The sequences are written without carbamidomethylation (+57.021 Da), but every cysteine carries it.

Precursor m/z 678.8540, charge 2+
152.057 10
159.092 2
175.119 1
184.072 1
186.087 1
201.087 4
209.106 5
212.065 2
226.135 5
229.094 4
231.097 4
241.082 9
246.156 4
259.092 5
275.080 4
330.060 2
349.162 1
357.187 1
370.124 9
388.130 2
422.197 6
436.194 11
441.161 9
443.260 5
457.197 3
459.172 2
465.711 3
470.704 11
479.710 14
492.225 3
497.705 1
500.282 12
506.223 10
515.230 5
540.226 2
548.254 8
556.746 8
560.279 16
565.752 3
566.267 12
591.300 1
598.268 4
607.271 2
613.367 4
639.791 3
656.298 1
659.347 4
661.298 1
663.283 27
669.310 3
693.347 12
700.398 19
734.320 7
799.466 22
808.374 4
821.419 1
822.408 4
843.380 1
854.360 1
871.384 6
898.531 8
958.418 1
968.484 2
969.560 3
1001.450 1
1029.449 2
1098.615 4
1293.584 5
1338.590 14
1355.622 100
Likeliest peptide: EEQ(deam)AVVSLGPQAK
Estimated probability: 99%
Alternative assignments: none
Cleavages seen: 7 of 12; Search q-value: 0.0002; Protein: Small ribosomal subunit protein uS11 (rps-14, P48150); Position in protein: 11-23; Organism: Caenorhabditis elegans; Order not shown by the fragments: Q3-A4, P10-K13
Fragment annotation:
443.260 → y4
500.282 → y5 +G
613.367 → y6 +L
700.398 → y7 +S
799.466 → y8 +V
898.531 → y9 +V
1098.615 → y11 +Q(deam)A
259.092 → b2 +EE
459.172 → b4 +Q(deam)A
241.082 → b2-H2O
370.124 → b3-H2O
441.161 → b4-H2O
540.226 → b5-H2O
231.097 → a2

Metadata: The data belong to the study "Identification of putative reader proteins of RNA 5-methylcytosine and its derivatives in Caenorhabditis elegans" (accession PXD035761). The biological source of the sample is Caenorhabditis elegans. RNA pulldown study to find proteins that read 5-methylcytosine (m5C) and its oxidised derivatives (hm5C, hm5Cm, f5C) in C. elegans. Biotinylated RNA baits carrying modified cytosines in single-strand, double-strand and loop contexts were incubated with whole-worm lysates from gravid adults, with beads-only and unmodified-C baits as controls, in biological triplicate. Sample details: material: whole worm lysate, RNA bait pulldown; time: gravid adult; medium: NGM plates with E. coli HB101. The digesting enzyme was trypsin. Mass spectrometer: Q Exactive. These are deconvoluted peaks, so an ion of higher charge, the precursor included, can appear at its 1+ m/z.